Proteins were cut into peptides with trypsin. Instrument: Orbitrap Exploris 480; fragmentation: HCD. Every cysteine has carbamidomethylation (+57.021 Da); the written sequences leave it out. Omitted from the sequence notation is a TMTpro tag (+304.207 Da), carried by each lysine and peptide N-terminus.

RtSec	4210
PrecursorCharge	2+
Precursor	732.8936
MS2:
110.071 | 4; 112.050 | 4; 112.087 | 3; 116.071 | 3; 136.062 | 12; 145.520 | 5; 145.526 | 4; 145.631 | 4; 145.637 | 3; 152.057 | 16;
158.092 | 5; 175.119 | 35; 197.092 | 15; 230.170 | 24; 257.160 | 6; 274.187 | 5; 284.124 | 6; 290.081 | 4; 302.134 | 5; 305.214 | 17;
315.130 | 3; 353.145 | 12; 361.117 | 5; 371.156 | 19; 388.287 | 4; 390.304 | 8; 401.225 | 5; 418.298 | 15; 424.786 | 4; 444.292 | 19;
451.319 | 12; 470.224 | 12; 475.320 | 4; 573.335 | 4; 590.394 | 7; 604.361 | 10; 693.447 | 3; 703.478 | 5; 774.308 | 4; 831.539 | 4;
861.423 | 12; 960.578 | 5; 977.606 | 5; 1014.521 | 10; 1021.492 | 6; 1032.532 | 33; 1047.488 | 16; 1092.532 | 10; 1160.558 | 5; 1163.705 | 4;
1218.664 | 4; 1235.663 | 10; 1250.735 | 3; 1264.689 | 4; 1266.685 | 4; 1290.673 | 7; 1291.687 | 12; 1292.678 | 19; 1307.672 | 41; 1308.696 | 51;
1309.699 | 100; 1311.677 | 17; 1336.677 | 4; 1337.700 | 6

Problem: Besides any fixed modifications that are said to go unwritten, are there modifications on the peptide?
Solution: No.

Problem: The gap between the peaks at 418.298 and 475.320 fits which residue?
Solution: Gap: 57.022 | Match: glycine (G) | Residue mass: 57.021

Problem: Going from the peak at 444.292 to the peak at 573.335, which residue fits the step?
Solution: It works out to 129.043, which fits glutamate (E) (residue mass 129.043).

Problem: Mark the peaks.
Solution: y1+ = 175.119; y2+ = 274.187; y4+ = 444.292; y5+ = 573.335; y7+ = 861.423; y9+ = 1047.488; b1+ = 418.298; b2+ = 475.320; b3+ = 604.361; b6+ = 1021.492; b7+ = 1092.532; b9+ = 1290.673; y1-NH3+ = 158.092; y2-NH3+ = 257.160; a1+ = 390.304; int GEQ = 315.130; int CEA = 361.117; Imm-R-NH3 = 112.087; tag ion = 305.214; b9+ iso1 = 1291.687

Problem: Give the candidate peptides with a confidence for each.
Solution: LGEQCEAVVR, 99%

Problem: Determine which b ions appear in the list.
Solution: b1, b2, b3, b6, b7 and b9.

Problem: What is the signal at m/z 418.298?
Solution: At m/z 418.298 the ion is b1+, which denotes the first residue (L), charge 1+.

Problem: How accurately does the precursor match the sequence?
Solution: We calculate m/z 732.8936, so the error is 0.0 ppm.